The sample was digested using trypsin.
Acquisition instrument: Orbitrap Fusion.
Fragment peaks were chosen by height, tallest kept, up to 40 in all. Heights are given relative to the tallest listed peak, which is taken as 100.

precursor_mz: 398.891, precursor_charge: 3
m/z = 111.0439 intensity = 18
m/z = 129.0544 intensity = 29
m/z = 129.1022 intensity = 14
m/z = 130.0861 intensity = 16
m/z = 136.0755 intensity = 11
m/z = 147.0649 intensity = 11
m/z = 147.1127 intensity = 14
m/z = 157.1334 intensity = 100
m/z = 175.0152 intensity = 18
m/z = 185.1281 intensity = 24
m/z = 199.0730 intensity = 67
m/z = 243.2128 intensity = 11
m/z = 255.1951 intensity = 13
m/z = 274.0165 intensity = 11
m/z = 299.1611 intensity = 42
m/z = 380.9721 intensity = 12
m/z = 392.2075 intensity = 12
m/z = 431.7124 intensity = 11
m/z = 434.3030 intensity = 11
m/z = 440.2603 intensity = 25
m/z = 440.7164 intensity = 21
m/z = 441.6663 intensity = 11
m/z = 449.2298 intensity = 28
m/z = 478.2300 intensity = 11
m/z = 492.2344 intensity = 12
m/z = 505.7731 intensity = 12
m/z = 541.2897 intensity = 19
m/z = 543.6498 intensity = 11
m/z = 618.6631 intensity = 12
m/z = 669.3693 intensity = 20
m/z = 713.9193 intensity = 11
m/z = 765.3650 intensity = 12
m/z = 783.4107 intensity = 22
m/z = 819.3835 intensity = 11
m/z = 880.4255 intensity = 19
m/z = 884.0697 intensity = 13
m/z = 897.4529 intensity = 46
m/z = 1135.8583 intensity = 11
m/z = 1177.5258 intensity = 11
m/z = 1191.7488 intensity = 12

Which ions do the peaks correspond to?
147.1127 y1 +K; 440.2603 y4 +HGV; 669.3693 y6 +TQ; 783.4107 y7 +N; 392.2075 y7^2; 897.4529 y8 +N; 449.2298 y8^2; 505.7731 y9^2 +I; 541.2897 y10^2 +A; 185.1281 b2 +IA; 129.1022 y1-H2O; 130.0861 y1-NH3; 880.4255 y8-NH3; 440.7164 y8-NH3^2; 157.1334 a2

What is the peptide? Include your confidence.
IAINNTQHGVK
Assignment confidence: almost certain, 99%

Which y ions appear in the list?
y1, y4, y6, y7, y8, y9 and y10.

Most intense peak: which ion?
What appears at m/z 157.1334 is a2, namely the first 2 residues (IA), charge 1+, minus CO.

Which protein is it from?
AP-1 complex subunit gamma (CHLRE_16g676650v5, A0A2K3CVC5), residues 836 to 846.